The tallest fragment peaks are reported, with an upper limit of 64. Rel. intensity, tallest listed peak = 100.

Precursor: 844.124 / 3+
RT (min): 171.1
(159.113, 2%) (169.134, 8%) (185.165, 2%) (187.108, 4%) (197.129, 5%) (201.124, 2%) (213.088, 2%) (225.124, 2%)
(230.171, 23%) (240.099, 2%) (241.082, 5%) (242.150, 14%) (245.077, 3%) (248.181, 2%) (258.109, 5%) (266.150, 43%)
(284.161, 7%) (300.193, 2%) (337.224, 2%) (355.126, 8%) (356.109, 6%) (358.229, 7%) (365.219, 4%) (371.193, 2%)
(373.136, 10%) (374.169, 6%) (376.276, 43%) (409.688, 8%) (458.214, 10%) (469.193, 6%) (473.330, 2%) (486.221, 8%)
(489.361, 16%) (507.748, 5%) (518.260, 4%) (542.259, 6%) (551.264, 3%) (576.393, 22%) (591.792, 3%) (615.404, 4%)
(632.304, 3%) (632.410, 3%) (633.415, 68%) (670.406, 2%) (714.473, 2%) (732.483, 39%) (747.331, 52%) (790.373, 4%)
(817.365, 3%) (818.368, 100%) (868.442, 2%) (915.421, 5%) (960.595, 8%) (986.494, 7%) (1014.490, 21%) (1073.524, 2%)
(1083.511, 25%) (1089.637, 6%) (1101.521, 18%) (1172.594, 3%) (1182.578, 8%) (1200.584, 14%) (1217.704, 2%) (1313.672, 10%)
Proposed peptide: (+229.16)-QC(+57.02)NDAPVSVLQEDIVGSLK(+229.16) 0.99
Mods: a TMT 6/10/11-plex tag on the N-terminus, carbamidomethylation on C2 and a TMT 6/10/11-plex tag on K19 | Share of listed intensity explained: 88% | Bond coverage: 17 of 18 | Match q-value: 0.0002 | Observed mass: 2529.350 Da
Interpreted peaks:
376.28: y1
489.36: y2
576.39: y3
633.42: y4
732.48: y5
960.60: y7
1089.64: y8
1217.70: y9
358.23: b1
518.26: b2
632.30: b3
747.33: b4
818.37: b5
915.42: b6
1014.49: b7
1101.52: b8
1200.58: b9
1313.67: b10
615.40: y4-H2O
714.47: y5-H2O
1083.51: b8-H2O
1182.58: b9-H2O
790.37: a5
986.49: a7
1073.52: a8
1172.59: a9
159.11: VS-CO internal
169.13: PV-CO internal
187.11: VS internal
197.13: PV internal
201.12: SL internal
240.10: QE-H2O internal
242.15: LQ internal
245.08: ED internal
258.11: QE internal
266.15: PVS-H2O internal
284.16: PVS internal
300.19: SVL internal
355.13: QED-H2O internal
371.19: LQE internal
373.14: QED internal
486.22: LQED internal
230.17: whole tag

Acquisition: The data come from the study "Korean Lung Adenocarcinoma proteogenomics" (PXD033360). The analysed material came from Homo sapiens. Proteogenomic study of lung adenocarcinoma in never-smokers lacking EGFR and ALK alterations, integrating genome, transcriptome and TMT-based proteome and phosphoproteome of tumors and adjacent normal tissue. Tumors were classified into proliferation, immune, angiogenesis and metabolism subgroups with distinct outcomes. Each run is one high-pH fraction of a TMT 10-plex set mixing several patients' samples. Sample conditions: material: lung tissue; clinical group: never-smoker lung adenocarcinoma without EGFR or ALK alteration; extract: tryptic peptides, high-pH reversed-phase fraction, global proteome; fraction: 10. The peptides result from digestion with trypsin. The instrument in this experiment was Q Exactive; ions were fragmented by HCD.